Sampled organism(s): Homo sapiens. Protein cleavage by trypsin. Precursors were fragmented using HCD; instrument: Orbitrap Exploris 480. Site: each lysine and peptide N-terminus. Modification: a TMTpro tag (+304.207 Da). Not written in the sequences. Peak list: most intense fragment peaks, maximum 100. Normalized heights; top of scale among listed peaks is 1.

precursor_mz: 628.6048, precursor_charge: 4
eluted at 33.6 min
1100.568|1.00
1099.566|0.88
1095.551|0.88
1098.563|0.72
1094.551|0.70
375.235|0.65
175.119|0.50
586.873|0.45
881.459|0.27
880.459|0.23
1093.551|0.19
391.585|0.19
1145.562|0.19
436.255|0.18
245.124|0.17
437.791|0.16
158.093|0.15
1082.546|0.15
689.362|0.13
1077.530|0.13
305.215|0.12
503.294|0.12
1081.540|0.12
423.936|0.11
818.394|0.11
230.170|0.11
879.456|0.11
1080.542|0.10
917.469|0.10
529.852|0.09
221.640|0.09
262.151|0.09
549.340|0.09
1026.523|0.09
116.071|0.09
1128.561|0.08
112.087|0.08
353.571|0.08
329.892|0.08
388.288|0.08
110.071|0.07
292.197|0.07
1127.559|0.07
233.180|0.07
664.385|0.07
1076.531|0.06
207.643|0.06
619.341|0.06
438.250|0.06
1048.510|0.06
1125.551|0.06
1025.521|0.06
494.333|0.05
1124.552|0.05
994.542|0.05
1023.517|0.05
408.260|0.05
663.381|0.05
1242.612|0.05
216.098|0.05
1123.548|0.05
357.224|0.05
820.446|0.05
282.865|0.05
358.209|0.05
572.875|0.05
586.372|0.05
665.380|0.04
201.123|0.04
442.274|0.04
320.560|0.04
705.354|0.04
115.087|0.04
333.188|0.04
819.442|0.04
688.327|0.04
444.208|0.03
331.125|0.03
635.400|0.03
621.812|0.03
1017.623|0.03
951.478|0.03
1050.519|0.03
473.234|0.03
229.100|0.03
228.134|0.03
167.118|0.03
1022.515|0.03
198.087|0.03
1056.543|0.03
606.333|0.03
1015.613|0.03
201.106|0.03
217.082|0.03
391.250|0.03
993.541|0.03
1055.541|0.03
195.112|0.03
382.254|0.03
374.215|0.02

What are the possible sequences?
{"HKLANPPPMVEGEGLASR": "very strong, 99%"}

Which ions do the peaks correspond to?
110.071: Imm-H; 112.087: Imm-R-NH3; 158.093: y1-NH3; 175.119: y1; 221.640: b1++; 245.124: y2-NH3; 262.151: y2; 292.197: b2+++; 305.215: intact tag; 329.892: b3+++; 333.188: y3; 353.571: b4+++; 391.585: b5+++; 423.936: b6+++; 437.791: b2++; 442.274: b1; 494.333: b3++; 503.294: y5; 529.852: b4++; 586.873: b5++; 621.812: y12++; 635.400: b6++; 689.362: y7; 818.394: y8; 917.469: y9; 1048.510: y10; 1127.559: y11-H2O; 1128.561: y11-H2O isotope; 1145.562: y11; 1242.612: y12

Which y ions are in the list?
y1, y2, y3, y5, y7, y8, y9, y10, y11 and y12.

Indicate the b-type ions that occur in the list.
b1, b2, b3, b4, b5 and b6.